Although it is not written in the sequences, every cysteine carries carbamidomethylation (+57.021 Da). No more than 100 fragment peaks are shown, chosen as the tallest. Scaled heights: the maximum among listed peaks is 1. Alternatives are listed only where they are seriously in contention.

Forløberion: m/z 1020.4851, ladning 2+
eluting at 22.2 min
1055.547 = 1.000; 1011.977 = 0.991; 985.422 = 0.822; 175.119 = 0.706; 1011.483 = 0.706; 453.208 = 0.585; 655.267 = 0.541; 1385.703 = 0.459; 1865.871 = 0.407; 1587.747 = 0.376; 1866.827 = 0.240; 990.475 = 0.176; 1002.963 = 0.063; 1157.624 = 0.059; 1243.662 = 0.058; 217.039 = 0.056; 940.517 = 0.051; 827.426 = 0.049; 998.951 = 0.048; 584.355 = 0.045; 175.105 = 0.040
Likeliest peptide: VSQIRNEIDKSDSDYDR
Probability: 90%
PTMs: none
Calculated mass: 2038.9556 Da
Precursor mass error: +0.0 ppm
Matched intensity: 90%
Bond coverage: 7 of 16
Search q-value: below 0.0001
Stretches of unproven order: V1-R5, N6-E7, K10-D12, S13-D14, Y15-D16
Assignments:
175.119 → y1
453.208 → y3
584.355 → b5
655.267 → y5
827.426 → b7
940.517 → b8
985.422 → y8
1011.483 → parent-H2O++
1011.977 → parent-NH3++
1055.547 → b9
1385.703 → b12
1587.747 → b14
1865.871 → b16

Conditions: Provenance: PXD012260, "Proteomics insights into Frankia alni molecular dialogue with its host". The sample was sourced from Frankia alni ACN14a. Experimental condition: strain: ACN14a. The proteins had been digested by trypsin. Data were collected on Q Exactive.